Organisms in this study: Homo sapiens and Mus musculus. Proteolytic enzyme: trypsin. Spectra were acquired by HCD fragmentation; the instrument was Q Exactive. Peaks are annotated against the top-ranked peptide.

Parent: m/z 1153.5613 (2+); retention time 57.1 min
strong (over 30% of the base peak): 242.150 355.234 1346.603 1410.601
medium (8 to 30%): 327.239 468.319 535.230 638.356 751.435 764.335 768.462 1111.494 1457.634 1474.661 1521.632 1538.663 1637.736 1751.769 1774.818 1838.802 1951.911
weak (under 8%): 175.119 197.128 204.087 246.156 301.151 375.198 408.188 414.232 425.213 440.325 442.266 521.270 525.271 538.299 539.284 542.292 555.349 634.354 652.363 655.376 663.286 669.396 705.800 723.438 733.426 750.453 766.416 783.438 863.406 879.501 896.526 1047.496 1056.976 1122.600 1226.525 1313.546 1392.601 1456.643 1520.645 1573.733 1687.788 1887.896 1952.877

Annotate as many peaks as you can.
y1 (175.119), y2 (246.156), y3 (375.198), y4 (535.230), y5 (663.286), y6 (764.335), y7 (863.406), y9 (1111.494), y10 (1226.525), y11 (1313.546), y12 (1410.601), y12++ (705.800), y13 (1538.663), y14 (1637.736), y15 (1751.769), y16 (1838.802), b3 (242.150), b4 (355.234), b5 (468.319), b6 (555.349), b7 (669.396), b8 (768.462), b9 (896.526), y9-CH4SO (1047.496), y12-CH4SO (1346.603), y12-H2O (1392.601), y13-CH4SO (1474.661), y13-H2O (1520.645), y13-NH3 (1521.632), y14-CH4SO (1573.733), y17-CH4SO (1887.896), b7-NH3 (652.363), b8-H2O (750.453), b8-NH3 (751.435), b9-NH3 (879.501), a4 (327.239), a5 (440.325), SNV internal (301.151), LSNV internal (414.232)

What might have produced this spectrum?
GALILSNVQPSDTM[Oxidation]VTQC[Carbamidomethyl]EAR, probability 0.99

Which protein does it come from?
Neural cell adhesion molecule L1 (L1CAM, P32004, Homo sapiens), residues 387 to 407.